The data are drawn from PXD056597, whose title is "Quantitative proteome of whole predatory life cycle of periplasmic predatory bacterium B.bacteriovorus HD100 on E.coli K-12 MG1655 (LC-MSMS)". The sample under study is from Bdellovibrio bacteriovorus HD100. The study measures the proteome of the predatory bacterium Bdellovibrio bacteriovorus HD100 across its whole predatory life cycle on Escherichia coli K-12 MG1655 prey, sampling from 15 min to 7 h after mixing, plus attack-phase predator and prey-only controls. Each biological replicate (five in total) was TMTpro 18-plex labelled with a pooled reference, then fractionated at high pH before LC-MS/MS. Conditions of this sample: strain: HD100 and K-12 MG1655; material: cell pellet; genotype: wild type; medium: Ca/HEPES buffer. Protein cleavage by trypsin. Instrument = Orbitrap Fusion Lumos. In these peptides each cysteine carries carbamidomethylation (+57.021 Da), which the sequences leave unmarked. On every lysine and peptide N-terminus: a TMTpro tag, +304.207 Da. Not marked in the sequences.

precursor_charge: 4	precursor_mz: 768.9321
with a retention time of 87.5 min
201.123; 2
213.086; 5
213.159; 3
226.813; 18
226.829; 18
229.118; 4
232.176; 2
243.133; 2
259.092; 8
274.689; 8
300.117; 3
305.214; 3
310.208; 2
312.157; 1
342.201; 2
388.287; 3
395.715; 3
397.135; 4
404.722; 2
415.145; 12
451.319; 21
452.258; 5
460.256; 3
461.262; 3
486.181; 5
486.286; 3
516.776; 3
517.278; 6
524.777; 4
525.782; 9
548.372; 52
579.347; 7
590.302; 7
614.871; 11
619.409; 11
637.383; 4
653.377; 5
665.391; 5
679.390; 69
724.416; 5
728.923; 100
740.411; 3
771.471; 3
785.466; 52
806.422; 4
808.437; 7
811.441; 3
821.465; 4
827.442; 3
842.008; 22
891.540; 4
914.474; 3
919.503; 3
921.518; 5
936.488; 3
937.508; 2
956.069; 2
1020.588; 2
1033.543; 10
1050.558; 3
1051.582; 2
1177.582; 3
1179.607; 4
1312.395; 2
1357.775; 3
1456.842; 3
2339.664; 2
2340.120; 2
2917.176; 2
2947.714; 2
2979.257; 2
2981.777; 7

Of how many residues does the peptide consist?
Residue count: 22.

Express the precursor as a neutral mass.
(m/z − 1.00728) × 4 = 3071.699 Da.

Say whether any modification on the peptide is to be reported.
No, none to report.

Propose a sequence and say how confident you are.
* RLQDLLNAEVILVEEPDSDAPK [99%]

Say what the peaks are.
m/z 201.123: internal DL-CO
m/z 213.086: internal PD
m/z 213.159: internal VI
m/z 229.118: internal DL
m/z 259.092: internal EE
m/z 274.689: y2^2+
m/z 300.117: internal PDS
m/z 305.214: cleaved tag
m/z 310.208: y3^2+
m/z 342.201: internal DLL
m/z 415.145: internal PDSD
m/z 451.319: y1
m/z 486.181: internal PDSDA
m/z 517.278: y7^2+
m/z 548.372: y2
m/z 579.347: b7^2+
m/z 614.871: b8^2+
m/z 619.409: y3
m/z 679.390: b9^2+
m/z 728.923: b10^2+
m/z 785.466: b11^2+
m/z 821.465: y5
m/z 842.008: b12^2+
m/z 891.540: b13^2+
m/z 914.474: y14-NH3^2+
m/z 936.488: y6
m/z 956.069: b14^2+
m/z 1020.588: b15^2+
m/z 1033.543: y7
m/z 1357.775: b9
m/z 1456.842: b10